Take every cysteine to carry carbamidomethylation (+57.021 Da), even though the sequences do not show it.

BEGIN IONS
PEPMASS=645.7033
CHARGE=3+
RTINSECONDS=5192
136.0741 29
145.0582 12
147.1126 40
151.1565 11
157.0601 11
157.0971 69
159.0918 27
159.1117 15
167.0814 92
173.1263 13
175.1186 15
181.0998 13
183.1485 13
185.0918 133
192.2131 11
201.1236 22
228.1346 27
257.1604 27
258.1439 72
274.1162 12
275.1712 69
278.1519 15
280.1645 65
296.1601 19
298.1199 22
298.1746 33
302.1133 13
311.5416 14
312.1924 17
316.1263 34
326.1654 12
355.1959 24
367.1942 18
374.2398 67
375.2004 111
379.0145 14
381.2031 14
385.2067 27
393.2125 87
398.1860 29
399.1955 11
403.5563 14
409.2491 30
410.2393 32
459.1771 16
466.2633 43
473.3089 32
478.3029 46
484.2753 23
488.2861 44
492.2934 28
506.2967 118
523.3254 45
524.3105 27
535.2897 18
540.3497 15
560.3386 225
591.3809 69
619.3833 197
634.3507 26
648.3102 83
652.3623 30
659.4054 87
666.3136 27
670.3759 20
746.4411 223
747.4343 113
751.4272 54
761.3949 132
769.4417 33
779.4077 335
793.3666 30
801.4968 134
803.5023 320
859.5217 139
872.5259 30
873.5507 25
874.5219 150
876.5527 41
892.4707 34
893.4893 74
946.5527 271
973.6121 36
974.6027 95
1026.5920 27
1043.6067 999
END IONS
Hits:
1. WSPPPTLIPSLSVSVVQK - 99%
Monoisotopic mass: 1934.0877 Da | Share of listed intensity explained: 64% | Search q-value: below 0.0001 | From protein: Nucleoporin NUP82 (SMACR_05282, A0A8S8ZLS3) | Neutral mass: 1934.088 Da | Stretches of unproven order: W1-S2, P3-T6
Peak labels: y1 at 147.11, SP-CO internal at 157.10, imm(W) at 159.09, SP-H2O internal at 167.08, SL-CO internal at 173.13, SP internal at 185.09, SL internal at 201.12, VQ internal at 228.13, y2-H2O at 257.16, y2-NH3 at 258.14, b2 at 274.12, y2 at 275.17, IPS-H2O internal at 280.16, PPT internal at 296.16, IPS internal at 298.17, PTL internal at 312.19, y3 at 374.24, PSLS internal at 385.21, PPPT internal at 393.21, y4 at 473.31, PSLSV internal at 484.28, PPPTL internal at 506.30, y5 at 560.34, PPPTLI internal at 619.38, b6-H2O at 648.31, y6 at 659.41, b6 at 666.31, y7 at 746.44, b7-H2O at 761.39, b7 at 779.41, y8 at 859.52, y9 at 946.55, y10-NH3 at 1026.59, y10 at 1043.61

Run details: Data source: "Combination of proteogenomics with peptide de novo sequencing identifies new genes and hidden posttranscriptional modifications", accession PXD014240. Taxonomy: Sordaria macrospora. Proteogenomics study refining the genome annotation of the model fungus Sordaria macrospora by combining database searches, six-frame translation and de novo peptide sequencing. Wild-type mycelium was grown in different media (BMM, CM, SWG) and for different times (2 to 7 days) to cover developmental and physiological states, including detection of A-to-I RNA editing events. For digestion, trypsin was used.